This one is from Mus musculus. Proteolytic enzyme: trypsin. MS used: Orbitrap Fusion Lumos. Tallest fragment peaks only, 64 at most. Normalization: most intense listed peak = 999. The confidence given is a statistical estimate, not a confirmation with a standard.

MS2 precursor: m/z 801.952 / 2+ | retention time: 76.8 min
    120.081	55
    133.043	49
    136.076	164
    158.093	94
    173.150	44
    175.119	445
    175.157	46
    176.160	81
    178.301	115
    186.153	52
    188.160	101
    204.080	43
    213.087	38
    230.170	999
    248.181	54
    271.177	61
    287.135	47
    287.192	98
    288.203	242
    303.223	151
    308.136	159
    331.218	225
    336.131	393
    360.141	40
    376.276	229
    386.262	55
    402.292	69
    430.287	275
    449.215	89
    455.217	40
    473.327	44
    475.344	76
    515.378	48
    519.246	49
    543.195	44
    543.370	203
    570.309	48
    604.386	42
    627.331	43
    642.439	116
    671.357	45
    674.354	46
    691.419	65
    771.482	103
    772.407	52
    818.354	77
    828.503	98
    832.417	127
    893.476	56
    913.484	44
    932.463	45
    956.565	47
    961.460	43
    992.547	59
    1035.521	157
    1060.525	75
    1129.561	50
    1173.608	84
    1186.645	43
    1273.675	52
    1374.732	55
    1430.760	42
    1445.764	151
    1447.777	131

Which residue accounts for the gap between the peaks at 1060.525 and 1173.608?
For a gap of 113.083, the match is leucine or isoleucine (L/I), with residue mass 113.084.

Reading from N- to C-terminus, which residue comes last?
R, arginine.

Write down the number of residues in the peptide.
12 residues in total.

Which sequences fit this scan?
[TMT6plex]-TVIVEGQTEEIR
Certainty: 0.99

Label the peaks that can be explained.
y1-NH3 = 158.093, y1 = 175.119, tag ion = 230.170, y2-NH3 = 271.177, int GQT = 287.135, y2 = 288.203, a1 = 303.223, b1 = 331.218, int TEE = 360.141, a2 = 402.292, b2 = 430.287, a3 = 515.378, b3 = 543.370, b4 = 642.439, b5 = 771.482, b6 = 828.503, y7 = 832.417, b7 = 956.565, y8 = 961.460, y9 = 1060.525, y10 = 1173.608, b9 = 1186.645